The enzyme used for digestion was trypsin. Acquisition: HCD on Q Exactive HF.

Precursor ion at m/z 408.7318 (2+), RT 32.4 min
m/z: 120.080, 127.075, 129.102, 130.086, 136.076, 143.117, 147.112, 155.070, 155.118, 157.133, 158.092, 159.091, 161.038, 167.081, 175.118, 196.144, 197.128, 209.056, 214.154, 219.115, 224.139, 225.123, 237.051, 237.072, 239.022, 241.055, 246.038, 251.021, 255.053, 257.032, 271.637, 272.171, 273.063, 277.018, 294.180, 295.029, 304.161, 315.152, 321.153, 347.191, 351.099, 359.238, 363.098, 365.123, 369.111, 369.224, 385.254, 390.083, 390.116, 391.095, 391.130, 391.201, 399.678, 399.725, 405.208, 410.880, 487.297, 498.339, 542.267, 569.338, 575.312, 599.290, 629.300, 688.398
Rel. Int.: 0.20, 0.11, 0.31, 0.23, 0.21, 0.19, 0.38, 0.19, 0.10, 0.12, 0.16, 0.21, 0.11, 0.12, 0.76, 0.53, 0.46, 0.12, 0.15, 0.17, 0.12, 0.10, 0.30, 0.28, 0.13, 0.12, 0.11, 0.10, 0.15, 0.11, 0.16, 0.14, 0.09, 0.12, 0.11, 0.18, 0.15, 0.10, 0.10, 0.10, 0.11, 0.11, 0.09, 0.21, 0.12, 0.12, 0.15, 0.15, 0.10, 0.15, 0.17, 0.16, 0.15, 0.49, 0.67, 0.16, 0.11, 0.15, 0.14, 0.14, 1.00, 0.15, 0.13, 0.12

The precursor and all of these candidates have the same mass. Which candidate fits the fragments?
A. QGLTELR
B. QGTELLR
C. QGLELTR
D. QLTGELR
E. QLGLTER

E, peptide QLGLTER. Matches among the b and y ions: 2 for A, 2 for B, 2 for C, 3 for D and 5 for E.

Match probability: 0.98
Peak identities: 158.09 = y(1)-NH3 | 175.12 = y(1) | 214.15 = a(2) | 224.14 = b(2)-H2O | 225.12 = b(2)-NH3 | 304.16 = y(2) | 399.73 = prec-H2O++ | 405.21 = y(3) | 575.31 = y(5) | 688.40 = y(6)